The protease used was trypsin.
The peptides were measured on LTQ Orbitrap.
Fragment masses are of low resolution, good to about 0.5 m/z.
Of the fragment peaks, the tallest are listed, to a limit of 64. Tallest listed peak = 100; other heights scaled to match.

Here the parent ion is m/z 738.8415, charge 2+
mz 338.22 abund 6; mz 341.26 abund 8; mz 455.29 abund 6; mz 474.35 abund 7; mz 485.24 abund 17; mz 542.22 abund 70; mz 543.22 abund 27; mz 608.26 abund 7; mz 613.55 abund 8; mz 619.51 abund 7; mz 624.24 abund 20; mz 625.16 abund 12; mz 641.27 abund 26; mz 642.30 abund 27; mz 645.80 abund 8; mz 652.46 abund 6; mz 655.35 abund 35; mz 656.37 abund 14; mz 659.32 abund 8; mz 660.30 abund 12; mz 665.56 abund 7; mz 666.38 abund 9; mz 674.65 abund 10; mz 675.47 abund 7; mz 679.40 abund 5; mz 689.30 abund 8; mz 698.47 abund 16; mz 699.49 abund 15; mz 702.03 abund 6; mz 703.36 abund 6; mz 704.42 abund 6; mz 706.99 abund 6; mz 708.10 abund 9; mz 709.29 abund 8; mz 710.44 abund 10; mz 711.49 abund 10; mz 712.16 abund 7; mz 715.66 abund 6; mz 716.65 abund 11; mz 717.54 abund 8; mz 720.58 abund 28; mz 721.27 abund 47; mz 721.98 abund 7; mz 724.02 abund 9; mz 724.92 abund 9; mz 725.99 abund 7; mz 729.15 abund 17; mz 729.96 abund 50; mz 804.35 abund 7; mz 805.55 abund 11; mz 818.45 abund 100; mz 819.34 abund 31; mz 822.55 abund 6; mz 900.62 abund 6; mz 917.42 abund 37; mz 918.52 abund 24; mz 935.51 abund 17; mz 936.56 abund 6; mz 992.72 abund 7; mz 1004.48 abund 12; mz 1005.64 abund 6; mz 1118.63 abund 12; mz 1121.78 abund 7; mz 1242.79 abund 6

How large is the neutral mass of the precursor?
It comes to 1475.668 Da, via (m/z − 1.00728) × 2.

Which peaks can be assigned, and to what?
y6 at 818.45, y4 at 542.22, precursor-H2O^2 at 729.96, y7 at 917.42, y5 at 655.35, y6+i at 819.34, b7-NH3 at 642.30, b7-H2O at 641.27, y7+i at 918.52, y10^2 at 624.24, b9 at 935.51, y3 at 485.24, y5+i at 656.37, y8 at 1004.48, y9 at 1118.63, y12^2 at 710.44, b7 at 659.32, b4-H2O at 341.26, b8-H2O at 804.35, b5-H2O at 455.29, b9+i at 936.56, y8+i at 1005.64, y2 at 338.22

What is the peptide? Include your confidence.
GATENSVYLGM(+15.99)YR
Match probability: 99%
Not ruled out: none in contention

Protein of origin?
Eukaryotic translation initiation factor 2-alpha kinase 3 (Eif2ak3, Q9Z2B5), residues 376 to 388.

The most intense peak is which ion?
m/z 818.45: y6, the last 6 residues (YLGMYR), charge 1+.

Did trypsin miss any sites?
No, none.